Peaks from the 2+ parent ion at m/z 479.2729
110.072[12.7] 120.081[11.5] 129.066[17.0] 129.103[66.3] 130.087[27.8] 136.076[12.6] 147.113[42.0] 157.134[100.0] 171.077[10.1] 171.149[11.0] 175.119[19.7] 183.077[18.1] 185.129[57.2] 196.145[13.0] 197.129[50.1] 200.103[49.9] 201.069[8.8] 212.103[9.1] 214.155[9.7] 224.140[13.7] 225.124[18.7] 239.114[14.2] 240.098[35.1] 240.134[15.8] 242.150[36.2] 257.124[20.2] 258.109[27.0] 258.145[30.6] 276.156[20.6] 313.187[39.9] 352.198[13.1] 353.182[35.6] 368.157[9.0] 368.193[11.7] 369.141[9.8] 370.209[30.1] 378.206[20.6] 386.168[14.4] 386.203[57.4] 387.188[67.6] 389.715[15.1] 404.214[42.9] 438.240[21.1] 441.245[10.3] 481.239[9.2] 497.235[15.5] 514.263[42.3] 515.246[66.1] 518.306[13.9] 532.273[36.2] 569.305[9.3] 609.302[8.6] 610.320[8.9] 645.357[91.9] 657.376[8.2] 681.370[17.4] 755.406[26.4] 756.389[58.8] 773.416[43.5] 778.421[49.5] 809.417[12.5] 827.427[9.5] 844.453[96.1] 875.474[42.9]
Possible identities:
#1 IAQLQQEK [0.99]
Mods: none
Error: +2.2 ppm
Share of listed intensity explained: 70%
Measured neutral mass: 956.531 Da
Residues whose order the peaks leave open: none
Peak identities:
- 129.10: y1-H2O
- 130.09: y1-NH3
- 147.11: y1
- 157.13: a2
- 185.13: b2
- 200.10: AQ internal
- 214.16: QL-CO internal
- 240.10: QE-H2O internal
- 242.15: QL internal
- 257.12: QQ internal
- 258.11: QE internal
- 258.15: y2-H2O
- 276.16: y2
- 313.19: b3
- 368.16: QQE-H2O internal
- 370.21: QLQ internal
- 378.21: y6-H2O^2
- 386.17: QQE internal
- 386.20: y3-H2O
- 387.19: y3-NH3
- 404.21: y3
- 441.25: AQLQ internal
- 514.26: y4-H2O
- 515.25: y4-NH3
- 532.27: y4
- 645.36: y5
- 755.41: y6-H2O
- 756.39: y6-NH3
- 773.42: y6
- 827.43: y7-NH3
- 844.45: y7
Probable co-eluting peptide: MDSTEPPYSQKR/3 at m/z 480.23, with y1 175.12, y4 518.31, y5 681.37, y6 778.42, y7 875.47

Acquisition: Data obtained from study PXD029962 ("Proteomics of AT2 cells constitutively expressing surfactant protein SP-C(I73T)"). In terms of species, the sample is from Mus musculus. Recorded for this sample: strain: C57BL/6J; material: isolated lung alveolar type 2 cells; genotype: Sftpc I73T knock-in (I73T/CreERT). Proteolytic enzyme: trypsin. Run on Q Exactive HF, fragmented with HCD.